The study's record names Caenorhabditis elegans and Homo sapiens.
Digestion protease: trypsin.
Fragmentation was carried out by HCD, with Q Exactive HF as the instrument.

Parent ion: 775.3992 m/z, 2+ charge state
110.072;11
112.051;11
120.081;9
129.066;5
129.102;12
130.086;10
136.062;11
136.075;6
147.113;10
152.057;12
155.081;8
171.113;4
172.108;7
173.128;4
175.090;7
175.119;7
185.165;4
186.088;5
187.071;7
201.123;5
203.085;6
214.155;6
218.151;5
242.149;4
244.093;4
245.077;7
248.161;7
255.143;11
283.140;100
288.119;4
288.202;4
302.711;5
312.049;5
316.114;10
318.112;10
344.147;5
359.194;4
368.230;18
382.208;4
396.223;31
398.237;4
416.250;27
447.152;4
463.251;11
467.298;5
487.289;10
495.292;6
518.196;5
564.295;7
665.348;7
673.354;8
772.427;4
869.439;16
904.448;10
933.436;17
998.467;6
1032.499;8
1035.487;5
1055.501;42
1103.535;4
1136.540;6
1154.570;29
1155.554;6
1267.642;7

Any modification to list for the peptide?
No, none.

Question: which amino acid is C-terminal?
Lysine (K).

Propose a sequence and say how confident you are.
{"PGQIVGEGFTTSQTK": "99%"}

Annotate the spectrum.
{"283.14": "b3", "1055.50": "y10", "396.22": "b4", "1154.57": "y11", "368.23": "a4", "869.44": "y8", "129.10": "y1-H2O", "463.25": "y4", "255.14": "a3", "147.11": "y1", "130.09": "y1-NH3", "120.08": "imm(F)", "155.08": "b2", "248.16": "y2", "665.35": "y6", "187.07": "internal GE", "1267.64": "y12", "564.30": "y5", "214.16": "internal QI-CO", "495.29": "b5", "186.09": "internal GQ", "467.30": "a5", "359.19": "y3-NH3", "398.24": "internal GQIV", "242.15": "internal QI", "244.09": "internal GEG"}